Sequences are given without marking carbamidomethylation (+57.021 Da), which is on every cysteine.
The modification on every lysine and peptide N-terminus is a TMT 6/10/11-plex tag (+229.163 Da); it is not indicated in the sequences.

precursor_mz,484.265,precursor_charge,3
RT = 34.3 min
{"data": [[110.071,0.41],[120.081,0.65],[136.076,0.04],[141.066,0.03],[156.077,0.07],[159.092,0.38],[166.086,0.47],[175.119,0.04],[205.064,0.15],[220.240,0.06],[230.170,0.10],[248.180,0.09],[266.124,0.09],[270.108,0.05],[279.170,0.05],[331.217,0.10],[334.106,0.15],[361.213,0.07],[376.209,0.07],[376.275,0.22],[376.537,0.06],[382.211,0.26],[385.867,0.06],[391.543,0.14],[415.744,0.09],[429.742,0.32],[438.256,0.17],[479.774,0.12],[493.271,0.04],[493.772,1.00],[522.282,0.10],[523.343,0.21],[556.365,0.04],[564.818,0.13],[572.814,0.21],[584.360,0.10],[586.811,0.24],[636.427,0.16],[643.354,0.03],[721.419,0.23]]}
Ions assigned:
ion	m/z
y1 +F	166.086
y2 +I	279.170
b1 +T	331.217
b4 +PGV	584.360
b5 +H	721.419
b5++	361.213
b6++ +H	429.742
b7++ +Q	493.772
b8++ +W	586.811
b9++ +I	643.354
a4	556.365
internal-HQ	266.124
Imm-H	110.071
Imm-F	120.081
Imm-W	159.092
tag ion	230.170
Sequence: TPGVHHQWIF
Probability correct: 0.99
Modified residues: only the fixed ones
From protein: Valine--tRNA ligase (valS, A0ABX6NJ08)
Location: 614-623
Organism: Oceanidesulfovibrio marinus
Neutral mass: 1449.773 Da
Cleavage: one end was not made by the enzyme

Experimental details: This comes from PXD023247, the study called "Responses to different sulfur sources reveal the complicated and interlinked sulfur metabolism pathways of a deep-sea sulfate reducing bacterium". The sample was obtained from Oceanidesulfovibrio marinus. Experimental condition: run type: fraction series; strain: CS1; material: cells. For digestion, trypsin was used. Mass spectrometer: Q Exactive Plus. Fragmentation method: HCD.